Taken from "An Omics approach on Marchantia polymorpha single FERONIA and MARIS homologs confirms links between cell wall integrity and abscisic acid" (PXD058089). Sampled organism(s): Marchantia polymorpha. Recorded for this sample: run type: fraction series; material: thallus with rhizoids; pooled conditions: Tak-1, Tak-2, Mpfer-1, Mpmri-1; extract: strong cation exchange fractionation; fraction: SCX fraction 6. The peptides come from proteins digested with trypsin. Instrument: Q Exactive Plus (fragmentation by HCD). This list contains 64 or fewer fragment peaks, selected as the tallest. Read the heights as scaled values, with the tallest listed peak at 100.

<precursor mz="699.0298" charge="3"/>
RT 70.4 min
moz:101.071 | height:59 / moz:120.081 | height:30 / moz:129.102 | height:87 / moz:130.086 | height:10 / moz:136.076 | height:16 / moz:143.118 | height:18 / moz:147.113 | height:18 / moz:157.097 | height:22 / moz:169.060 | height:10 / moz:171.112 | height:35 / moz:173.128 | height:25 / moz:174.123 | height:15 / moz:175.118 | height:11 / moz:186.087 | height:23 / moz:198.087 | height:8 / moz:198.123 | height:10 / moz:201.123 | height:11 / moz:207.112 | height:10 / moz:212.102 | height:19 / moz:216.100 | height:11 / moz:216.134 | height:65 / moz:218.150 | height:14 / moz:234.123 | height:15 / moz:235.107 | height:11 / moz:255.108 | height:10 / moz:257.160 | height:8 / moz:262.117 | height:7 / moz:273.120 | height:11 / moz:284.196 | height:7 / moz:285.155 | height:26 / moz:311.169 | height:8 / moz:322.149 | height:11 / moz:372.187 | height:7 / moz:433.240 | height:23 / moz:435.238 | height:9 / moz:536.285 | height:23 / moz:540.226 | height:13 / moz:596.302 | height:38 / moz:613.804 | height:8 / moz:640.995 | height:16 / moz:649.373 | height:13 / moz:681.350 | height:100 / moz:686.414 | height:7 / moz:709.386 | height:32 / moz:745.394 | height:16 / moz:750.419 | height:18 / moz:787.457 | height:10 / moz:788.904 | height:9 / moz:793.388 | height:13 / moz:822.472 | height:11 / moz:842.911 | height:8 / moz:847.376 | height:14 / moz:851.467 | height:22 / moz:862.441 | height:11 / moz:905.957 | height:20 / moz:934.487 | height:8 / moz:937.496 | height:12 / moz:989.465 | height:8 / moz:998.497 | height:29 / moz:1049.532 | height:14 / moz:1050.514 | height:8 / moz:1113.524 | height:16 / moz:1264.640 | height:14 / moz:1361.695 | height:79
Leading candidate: VGQSFSKPPTEDLLYSQAK [near certain, 99%]
Chemical formula: C94H147N23O31
Error: +2.0 ppm
Cleavages seen: 14 of 18
From protein: SAM domain-containing protein (AXG93_223s1130, A0A176W5G7)
Species: Marchantia polymorpha
Residues whose order the peaks leave open: F5-S6, P9-E11, S16-Q17
Identified fragments:
- immonium Q, 101.07
- immonium F, 120.08
- a2, 129.10
- y1-NH3, 130.09
- immonium Y, 136.08
- y1, 147.11
- b2, 157.10
- int GQ, 186.09
- int SK-H2O, 198.12
- y2-NH3, 201.12
- int SF-CO, 207.11
- int SK, 216.13
- y2, 218.15
- int SF, 235.11
- int GQS-H2O, 255.11
- a3, 257.16
- int GQS, 273.12
- b3, 285.16
- b4, 372.19
- y4, 433.24
- int PPTED, 540.23
- y5, 596.30
- y12^2+, 681.35
- y6, 709.39
- y13^2+, 745.39
- y7, 822.47
- y15^2+, 862.44
- y16^2+, 905.96
- y8, 937.50
- y18^2+, 998.50
- y11, 1264.64
- y12, 1361.70